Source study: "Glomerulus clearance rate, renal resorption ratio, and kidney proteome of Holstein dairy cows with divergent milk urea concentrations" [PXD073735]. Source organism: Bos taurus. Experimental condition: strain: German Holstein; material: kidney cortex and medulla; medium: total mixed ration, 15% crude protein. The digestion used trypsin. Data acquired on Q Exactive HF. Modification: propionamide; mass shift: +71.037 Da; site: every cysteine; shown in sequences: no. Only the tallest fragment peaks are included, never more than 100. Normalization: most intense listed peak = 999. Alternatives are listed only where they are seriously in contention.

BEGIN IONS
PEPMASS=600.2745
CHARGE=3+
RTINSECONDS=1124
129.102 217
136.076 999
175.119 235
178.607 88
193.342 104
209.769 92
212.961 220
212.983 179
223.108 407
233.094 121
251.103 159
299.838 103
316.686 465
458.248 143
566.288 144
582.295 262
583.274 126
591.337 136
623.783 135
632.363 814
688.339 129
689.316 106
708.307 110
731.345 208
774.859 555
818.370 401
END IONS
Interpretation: YSSSQDAGQQDPGFRR (highly likely, 90%)
Modified residues: none
Molecular formula: C74H111N25O28
Precursor error: -0.8 ppm
Cleavages seen: 6 of 15
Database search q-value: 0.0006
Taxon: Bos taurus
Observed mass: 1797.802 Da
Residues whose order the peaks leave open: S4-D6, A7-D11, P12-R15
Identified fragments: 136.076 [imm Y], 632.363 [y5], 774.859 [y14(2+)], 316.686 [y5(2+)], 223.108 [a2], 818.370 [y15(2+)], 175.119 [y1], 731.345 [y13(2+)], 251.103 [b2], 566.288 [y10(2+)], 458.248 [internal PGFR], 233.094 [b2-H2O]